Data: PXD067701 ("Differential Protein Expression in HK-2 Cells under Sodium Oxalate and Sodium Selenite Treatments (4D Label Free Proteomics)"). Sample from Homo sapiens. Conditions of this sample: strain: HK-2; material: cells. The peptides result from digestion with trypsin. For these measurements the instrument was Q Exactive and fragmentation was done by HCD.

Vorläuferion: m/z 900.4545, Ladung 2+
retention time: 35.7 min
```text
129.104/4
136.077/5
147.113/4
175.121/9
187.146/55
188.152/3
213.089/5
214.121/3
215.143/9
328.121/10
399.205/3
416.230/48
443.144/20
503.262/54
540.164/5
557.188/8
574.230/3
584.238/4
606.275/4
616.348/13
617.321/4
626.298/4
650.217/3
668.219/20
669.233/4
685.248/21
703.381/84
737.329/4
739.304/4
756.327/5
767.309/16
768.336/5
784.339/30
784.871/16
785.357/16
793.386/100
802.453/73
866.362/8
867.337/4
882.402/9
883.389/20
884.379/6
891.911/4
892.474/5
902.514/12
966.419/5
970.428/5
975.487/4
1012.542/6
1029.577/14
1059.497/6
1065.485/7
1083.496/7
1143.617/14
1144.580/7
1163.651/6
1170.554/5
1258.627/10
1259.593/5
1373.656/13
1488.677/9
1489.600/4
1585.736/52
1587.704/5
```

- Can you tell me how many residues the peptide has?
  Residue count: 17.

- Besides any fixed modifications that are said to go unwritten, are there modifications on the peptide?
  No, none to report.

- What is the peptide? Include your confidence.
  TIPDDDNQVVSLSPGSR (confidence 99%)

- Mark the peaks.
  793.39	y15 2+
703.38	y7
802.45	y8
187.15	a2
503.26	y5
1585.74	y15
416.23	y4
685.25	internal PDDDNQ
443.14	internal PDDD
784.87	y15-NH3 2+
1143.62	y11
1029.58	y10
1373.66	y13
616.35	y6
1258.63	y12
175.12	y1
215.14	b2
557.19	internal PDDDN
1012.54	y10-NH3
213.09	internal PD
399.21	y4-NH3

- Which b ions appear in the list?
  b2.

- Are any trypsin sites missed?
  No missed sites.

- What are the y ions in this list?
  y1, y4, y5, y6, y7, y8, y10, y11, y12, y13 and y15.

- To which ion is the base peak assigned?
  The ion observed at m/z 793.386 is y15 2+. It represents the last 15 residues (PDDDNQVVSLSPGSR), charge 2+.